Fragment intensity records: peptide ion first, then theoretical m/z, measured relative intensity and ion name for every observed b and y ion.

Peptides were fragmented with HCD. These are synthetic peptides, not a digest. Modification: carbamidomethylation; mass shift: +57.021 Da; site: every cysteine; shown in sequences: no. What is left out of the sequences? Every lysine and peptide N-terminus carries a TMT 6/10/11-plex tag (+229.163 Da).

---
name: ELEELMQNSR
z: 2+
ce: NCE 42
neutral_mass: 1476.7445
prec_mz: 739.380
peak_list:
- [175.119, 78, "y1"]
- [262.151, 15, "y2"]
- [359.213, 100, "b1"]
- [376.194, 5, "y3"]
- [472.297, 35, "b2"]
- [504.252, 8, "y4"]
- [601.339, 52, "b3"]
- [635.293, 13, "y5"]
- [748.377, 21, "y6"]
- [843.466, 43, "b5"]
- [877.420, 14, "y7"]
- [974.507, 7, "b6"]
- [1006.462, 5, "y8"]
- [1119.546, 19, "y9"]
- [1303.640, 5, "b9"]

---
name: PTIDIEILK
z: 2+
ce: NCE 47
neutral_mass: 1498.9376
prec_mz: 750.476
peak_list:
- [327.223, 4, "b1"]
- [376.276, 57, "y1"]
- [428.271, 44, "b2"]
- [489.360, 28, "y2"]
- [541.355, 13, "b3"]
- [602.444, 15, "y3"]
- [656.382, 100, "b4"]
- [731.486, 9, "y4"]
- [769.466, 19, "b5"]
- [844.570, 8, "y5"]
- [898.508, 38, "b6"]
- [959.597, 5, "y6"]
- [1011.592, 5, "b7"]
- [1124.676, 2, "b8"]

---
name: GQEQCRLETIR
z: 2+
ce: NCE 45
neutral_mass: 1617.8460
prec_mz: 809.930
peak_list:
- [175.119, 100, "y1"]
- [287.192, 32, "b1"]
- [288.203, 14, "y2"]
- [389.251, 24, "y3"]
- [415.250, 43, "b2"]
- [474.258, 2, "y7^2"]
- [494.745, 10, "b6^2"]
- [518.293, 10, "y4"]
- [538.287, 2, "y8^2"]
- [544.293, 48, "b3"]
- [615.809, 7, "b8^2"]
- [631.377, 14, "y5"]
- [666.332, 3, "b9^2"]
- [666.838, 2, "y10^2"]
- [672.351, 41, "b4"]
- [722.874, 2, "b10^2"]
- [832.382, 15, "b5"]
- [988.483, 5, "b6"]
- [1230.610, 5, "b8"]

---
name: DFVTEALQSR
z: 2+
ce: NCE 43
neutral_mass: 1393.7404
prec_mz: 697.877
peak_list:
- [175.119, 60, "y1"]
- [262.151, 19, "y2"]
- [345.197, 100, "b1"]
- [390.210, 11, "y3"]
- [402.714, 3, "y7^2"]
- [492.266, 46, "b2"]
- [503.294, 7, "y4"]
- [574.331, 33, "y5"]
- [591.334, 34, "b3"]
- [692.382, 20, "b4"]
- [703.373, 6, "y6"]
- [804.421, 15, "y7"]
- [821.424, 45, "b5"]
- [892.461, 34, "b6"]
- [903.489, 8, "y8"]
- [1005.545, 6, "b7"]
- [1050.558, 25, "y9"]
- [1133.604, 1, "b8"]

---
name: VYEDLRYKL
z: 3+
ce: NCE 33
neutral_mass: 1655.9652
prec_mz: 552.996
peak_list:
- [329.239, 2, "b1"]
- [404.766, 5, "y4^2"]
- [461.308, 100, "y5^2"]
- [489.360, 1, "y2"]
- [503.282, 1, "b6^2"]
- [518.821, 2, "y6^2"]
- [621.345, 2, "b3"]
- [652.423, 3, "y3"]
- [664.874, 1, "y8^2"]
- [736.371, 35, "b4"]

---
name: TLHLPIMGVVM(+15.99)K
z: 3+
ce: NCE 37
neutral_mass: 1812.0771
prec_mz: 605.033
peak_list:
- [262.159, 2, "y2^2"]
- [291.184, 54, "b3^2"]
- [311.693, 12, "y3^2"]
- [331.218, 8, "b1"]
- [347.726, 67, "b4^2"]
- [376.276, 36, "y1"]
- [396.252, 42, "b5^2"]
- [444.302, 42, "b2"]
- [452.795, 30, "b6^2"]
- [455.259, 3, "y6^2"]
- [518.315, 5, "b7^2"]
- [523.311, 36, "y2"]
- [546.826, 22, "b8^2"]
- [581.361, 100, "b3"]
- [596.360, 3, "b9^2"]
- [622.380, 33, "y3"]
- [694.445, 82, "b4"]
- [721.448, 4, "y4"]
- [778.469, 23, "y5"]
- [791.498, 2, "b5"]
- [904.582, 4, "b6"]
- [909.510, 20, "y6"]
- [1022.594, 3, "y7"]
- [1092.644, 2, "b8"]
- [1119.647, 4, "y8"]
- [1191.712, 1, "b9"]

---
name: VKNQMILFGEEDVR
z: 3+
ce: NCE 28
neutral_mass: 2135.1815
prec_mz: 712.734
peak_list:
- [175.119, 7, "y1"]
- [274.187, 100, "y2"]
- [329.239, 3, "b1"]
- [343.752, 2, "b2^2"]
- [389.214, 2, "y3"]
- [400.773, 3, "b3^2"]
- [464.803, 11, "b4^2"]
- [518.257, 3, "y4"]
- [530.323, 21, "b5^2"]
- [586.865, 27, "b6^2"]
- [643.407, 27, "b7^2"]
- [704.321, 7, "y6"]
- [716.941, 12, "b8^2"]
- [745.452, 2, "b9^2"]
- [809.973, 4, "b10^2"]
- [851.389, 7, "y7"]
- [874.495, 2, "b11^2"]
- [904.482, 1, "y13^2"]
- [932.008, 37, "b12^2"]
- [964.473, 6, "y8"]
- [981.542, 1, "b13^2"]
- [1059.639, 1, "b5"]
- [1077.557, 3, "y9"]
- [1172.723, 1, "b6"]
- [1208.598, 1, "y10"]
- [1285.807, 1, "b7"]

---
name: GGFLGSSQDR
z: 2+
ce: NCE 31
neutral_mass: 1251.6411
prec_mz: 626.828
peak_list:
- [175.119, 100, "y1"]
- [287.192, 8, "b1"]
- [344.213, 5, "b2"]
- [491.282, 25, "b3"]
- [505.237, 2, "y4"]
- [592.269, 3, "y5"]
- [604.366, 31, "b4"]
- [649.290, 16, "y6"]
- [661.387, 25, "b5"]
- [748.419, 24, "b6"]
- [762.374, 8, "y7"]
- [835.451, 16, "b7"]
- [909.442, 7, "y8"]
- [963.510, 11, "b8"]
- [966.464, 9, "y9"]
- [1078.537, 85, "b9"]